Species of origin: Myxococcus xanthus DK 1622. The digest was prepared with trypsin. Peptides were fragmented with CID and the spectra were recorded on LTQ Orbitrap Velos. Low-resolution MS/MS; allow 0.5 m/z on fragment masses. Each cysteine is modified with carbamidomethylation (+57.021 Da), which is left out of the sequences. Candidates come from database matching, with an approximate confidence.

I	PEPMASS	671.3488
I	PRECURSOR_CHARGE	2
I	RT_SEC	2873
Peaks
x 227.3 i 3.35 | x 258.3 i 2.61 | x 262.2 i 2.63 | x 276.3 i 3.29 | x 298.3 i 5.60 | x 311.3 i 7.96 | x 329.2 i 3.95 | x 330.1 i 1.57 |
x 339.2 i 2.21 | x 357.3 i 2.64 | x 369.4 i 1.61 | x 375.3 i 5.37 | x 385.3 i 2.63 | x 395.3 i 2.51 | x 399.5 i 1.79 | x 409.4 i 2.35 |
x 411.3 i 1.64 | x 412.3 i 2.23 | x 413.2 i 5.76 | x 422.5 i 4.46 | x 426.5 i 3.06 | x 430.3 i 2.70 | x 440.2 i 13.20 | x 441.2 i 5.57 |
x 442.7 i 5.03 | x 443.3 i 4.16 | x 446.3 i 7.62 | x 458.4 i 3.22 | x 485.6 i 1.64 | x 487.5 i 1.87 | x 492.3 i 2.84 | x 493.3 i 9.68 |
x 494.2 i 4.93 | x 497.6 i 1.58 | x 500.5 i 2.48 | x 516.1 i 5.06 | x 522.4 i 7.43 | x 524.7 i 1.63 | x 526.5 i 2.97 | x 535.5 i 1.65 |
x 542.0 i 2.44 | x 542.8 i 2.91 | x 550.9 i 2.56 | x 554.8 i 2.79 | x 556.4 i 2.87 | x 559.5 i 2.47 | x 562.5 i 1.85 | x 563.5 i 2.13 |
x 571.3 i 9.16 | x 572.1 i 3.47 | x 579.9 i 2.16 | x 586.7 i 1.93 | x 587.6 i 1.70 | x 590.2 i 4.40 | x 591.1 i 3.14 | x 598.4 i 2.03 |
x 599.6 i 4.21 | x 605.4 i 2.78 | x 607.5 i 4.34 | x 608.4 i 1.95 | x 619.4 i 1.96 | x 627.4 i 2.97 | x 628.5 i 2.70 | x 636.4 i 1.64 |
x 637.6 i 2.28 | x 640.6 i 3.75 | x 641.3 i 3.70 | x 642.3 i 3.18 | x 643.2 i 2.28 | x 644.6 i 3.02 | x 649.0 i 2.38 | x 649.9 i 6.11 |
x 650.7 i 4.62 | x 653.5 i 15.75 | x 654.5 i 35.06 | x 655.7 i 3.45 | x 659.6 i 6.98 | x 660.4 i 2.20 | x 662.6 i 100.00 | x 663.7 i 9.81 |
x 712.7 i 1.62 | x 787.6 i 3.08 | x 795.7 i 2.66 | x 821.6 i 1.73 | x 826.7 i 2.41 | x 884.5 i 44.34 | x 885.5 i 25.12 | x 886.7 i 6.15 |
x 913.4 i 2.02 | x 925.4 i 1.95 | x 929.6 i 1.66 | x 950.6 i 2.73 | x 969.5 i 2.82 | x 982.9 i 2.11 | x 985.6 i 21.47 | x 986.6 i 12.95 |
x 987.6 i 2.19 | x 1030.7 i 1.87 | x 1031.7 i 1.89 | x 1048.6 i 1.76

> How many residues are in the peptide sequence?
Residues: 12.

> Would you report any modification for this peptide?
No, none.

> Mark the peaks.
276.3 is y_2+ | 375.3 is y_3+ | 522.4 is y_4+ | 787.6 is y_6+ | 884.5 is y_7+ | 985.6 is y_8+ | 493.3 is y_8++ | 571.3 is y_10++ | 458.4 is b_5+ | 339.2 is b_4-H2O+ | 440.2 is b_5-H2O+ | 950.6 is b_9-NH3+ | 329.2 is a_4+ | 430.3 is a_5+ | 662.6 is precursor-H2O++ | 885.5 is y_7+ isotope | 986.6 is y_8+ isotope

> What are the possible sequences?
EAGVTPQHFVTR (confident)

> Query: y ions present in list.
y2, y3, y4, y6, y7, y8 and y10.

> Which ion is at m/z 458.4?
For m/z 458.4, the assignment is b_5+: the first 5 residues (EAGVT), charge 1+.

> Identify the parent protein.
M18 family aminopeptidase (MXAN_2382, Q1D9S1), residues 383 to 394.

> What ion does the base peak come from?
The peak at m/z 662.6 comes from precursor-H2O++, that is, the whole peptide after loss of water.